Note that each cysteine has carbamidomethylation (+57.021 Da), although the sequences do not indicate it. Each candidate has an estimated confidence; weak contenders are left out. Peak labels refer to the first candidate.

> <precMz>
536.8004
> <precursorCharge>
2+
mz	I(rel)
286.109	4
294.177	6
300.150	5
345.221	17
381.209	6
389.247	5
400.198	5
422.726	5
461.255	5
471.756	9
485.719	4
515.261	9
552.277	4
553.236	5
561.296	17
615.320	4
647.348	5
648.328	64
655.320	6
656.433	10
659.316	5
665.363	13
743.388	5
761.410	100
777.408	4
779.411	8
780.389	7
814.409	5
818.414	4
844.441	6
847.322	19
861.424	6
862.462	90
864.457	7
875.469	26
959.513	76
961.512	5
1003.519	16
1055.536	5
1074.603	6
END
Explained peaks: 345.22: y3 +GLR, 561.30: y5 +TD, 648.33: y6 +S, 761.41: y7 +L, 381.21: y7++, 862.46: y8 +T, 959.51: y9 +P, 844.44: y8-H2O, 422.73: y8-H2O++, 294.18: b3-H2O
Peptide: LPTLSTDGLR
Estimated confidence: 99%
Modified residues: none; Formula: C46H81N13O16; Calculated mass: 1071.5924 Da; Explained intensity: 64%; Bonds covered: 6 of 9; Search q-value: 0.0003; From protein: Indoleamine 2,3-dioxygenase 1 (Ido1, P28776); Residues: 66-75; Species: Mus musculus; Precursor neutral mass: 1071.586 Da

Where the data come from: This one is from Mus musculus. Digestion was done with trypsin. The instrument used was timsTOF Pro. Fragment peaks have been charge-reduced to 1+ wherever their charge could be determined.